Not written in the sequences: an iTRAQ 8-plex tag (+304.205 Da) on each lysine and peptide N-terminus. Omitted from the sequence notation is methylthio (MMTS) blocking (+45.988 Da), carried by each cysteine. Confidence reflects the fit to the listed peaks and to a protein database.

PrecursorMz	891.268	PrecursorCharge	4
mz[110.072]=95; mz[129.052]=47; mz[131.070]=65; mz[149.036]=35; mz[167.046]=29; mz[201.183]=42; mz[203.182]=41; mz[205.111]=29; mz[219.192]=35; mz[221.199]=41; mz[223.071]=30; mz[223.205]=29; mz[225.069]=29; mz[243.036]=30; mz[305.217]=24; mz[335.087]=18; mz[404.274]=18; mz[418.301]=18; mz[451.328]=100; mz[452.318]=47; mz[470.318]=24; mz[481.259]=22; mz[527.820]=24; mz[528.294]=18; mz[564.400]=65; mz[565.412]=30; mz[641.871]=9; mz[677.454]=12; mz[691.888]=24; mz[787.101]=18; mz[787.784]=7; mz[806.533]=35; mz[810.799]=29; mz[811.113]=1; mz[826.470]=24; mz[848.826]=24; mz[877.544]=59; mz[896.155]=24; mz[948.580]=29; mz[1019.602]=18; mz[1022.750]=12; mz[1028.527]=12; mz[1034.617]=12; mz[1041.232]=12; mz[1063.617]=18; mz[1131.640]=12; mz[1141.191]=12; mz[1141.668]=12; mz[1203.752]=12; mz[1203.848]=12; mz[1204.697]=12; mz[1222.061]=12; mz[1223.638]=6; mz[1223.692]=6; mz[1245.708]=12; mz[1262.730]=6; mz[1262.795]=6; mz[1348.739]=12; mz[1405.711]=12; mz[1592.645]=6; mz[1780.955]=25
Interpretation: SKDDQVTVIGAGVTLHEALAAAELLK
Chance of being right: 0.90
Mods: only the fixed ones
Theoretical neutral mass: 3561.0546 Da
Intensity explained: 20%
Bonds covered: 7 of 25
Source protein: Transketolase (TKT, P29401)
Location: 498-523
Precursor neutral mass: 3561.043 Da
Explained peaks: 110.072 imm. H, 564.400 y2, 806.533 y4, 810.799 b18^3, 826.470 b10^2, 691.888 b7^2, 787.101 b17^3, 1203.752 y9, 1141.191 y20^2

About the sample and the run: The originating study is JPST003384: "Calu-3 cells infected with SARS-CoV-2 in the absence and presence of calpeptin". The sample was prepared from Homo sapiens. The sample: strain: Calu-3; material: cells. The proteins underwent trypsin digestion. Instrument used: TripleTOF 5600.